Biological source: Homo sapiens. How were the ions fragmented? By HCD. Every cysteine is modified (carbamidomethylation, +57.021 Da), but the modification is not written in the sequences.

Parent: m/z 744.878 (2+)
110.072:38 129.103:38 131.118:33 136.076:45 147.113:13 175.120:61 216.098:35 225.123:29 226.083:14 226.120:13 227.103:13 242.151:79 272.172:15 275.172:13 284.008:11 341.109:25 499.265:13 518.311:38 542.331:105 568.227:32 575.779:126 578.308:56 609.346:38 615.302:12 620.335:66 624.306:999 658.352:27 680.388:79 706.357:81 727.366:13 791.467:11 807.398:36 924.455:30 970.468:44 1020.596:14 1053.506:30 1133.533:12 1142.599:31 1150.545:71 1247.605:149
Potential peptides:
* LQPPEEDAPHSLR (0.99)
Modified residues: none
Formula: C64H101N19O22
Theoretical neutral mass: 1487.7369 Da
Intensity explained: 70%
Bonds covered: 7 of 12
Protein's organism: Homo sapiens
What each peak is:
110.072 38 immonium H
129.103 38 ?
131.118 33 ?
136.076 45 ?
147.113 13 ?
175.120 61 y1
216.098 35 ?
225.123 29 b2-NH3
226.083 14 ?
226.120 13 internal-QP
227.103 13 internal-PE
242.151 79 b2
272.172 15 ?
275.172 13 ?
284.008 11 ?
341.109 25 ?
499.265 13 ?
518.311 38 ?
542.331 105 ?
568.227 32 internal-PPEED
575.779 126 y10++
578.308 56 ?
609.346 38 y5
615.302 12 y11-H2O++
620.335 66 ?
624.306 999 y11++
658.352 27 ?
680.388 79 y6
706.357 81 ?
727.366 13 ?
791.467 11 ?
807.398 36 ?
924.455 30 y8
970.468 44 ?
1020.596 14 ?
1053.506 30 y9
1133.533 12 y10-NH3
1142.599 31 ?
1150.545 71 y10
1247.605 149 y11